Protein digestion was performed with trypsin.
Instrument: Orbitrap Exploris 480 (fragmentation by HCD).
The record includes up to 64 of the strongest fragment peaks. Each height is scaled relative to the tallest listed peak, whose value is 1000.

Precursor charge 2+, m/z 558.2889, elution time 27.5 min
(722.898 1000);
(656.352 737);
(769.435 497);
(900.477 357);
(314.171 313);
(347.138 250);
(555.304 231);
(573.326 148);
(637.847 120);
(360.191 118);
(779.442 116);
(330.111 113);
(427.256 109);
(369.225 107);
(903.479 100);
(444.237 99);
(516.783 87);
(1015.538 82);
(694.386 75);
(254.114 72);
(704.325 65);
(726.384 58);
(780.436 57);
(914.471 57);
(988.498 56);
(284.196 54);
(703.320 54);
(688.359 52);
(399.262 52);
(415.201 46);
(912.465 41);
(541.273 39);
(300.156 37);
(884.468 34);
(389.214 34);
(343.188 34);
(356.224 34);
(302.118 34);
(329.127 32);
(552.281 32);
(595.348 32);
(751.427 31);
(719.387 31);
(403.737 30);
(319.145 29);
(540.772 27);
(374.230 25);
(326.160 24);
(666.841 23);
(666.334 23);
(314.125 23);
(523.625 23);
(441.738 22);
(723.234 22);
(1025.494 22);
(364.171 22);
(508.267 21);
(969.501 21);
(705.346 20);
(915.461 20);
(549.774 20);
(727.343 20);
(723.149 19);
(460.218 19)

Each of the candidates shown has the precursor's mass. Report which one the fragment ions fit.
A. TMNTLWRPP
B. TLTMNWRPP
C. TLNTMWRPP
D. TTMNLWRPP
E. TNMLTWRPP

Answer: E (TNMLTWRPP). The matched b and y ions number 4 for A, 2 for B, 2 for C, 2 for D and 7 for E.

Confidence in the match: very high, 99%
Ions assigned: 656.352 [y5], 769.435 [y6], 900.477 [y7], 347.138 [b3], 555.304 [y4], 330.111 [b3-NH3], 369.225 [y3], 444.237 [int. TWR], 329.127 [b3-H2O], 751.427 [y6-H2O], 319.145 [a3], 441.738 [y7-H2O++], 549.774 [precursor-NH3++], 460.218 [b4]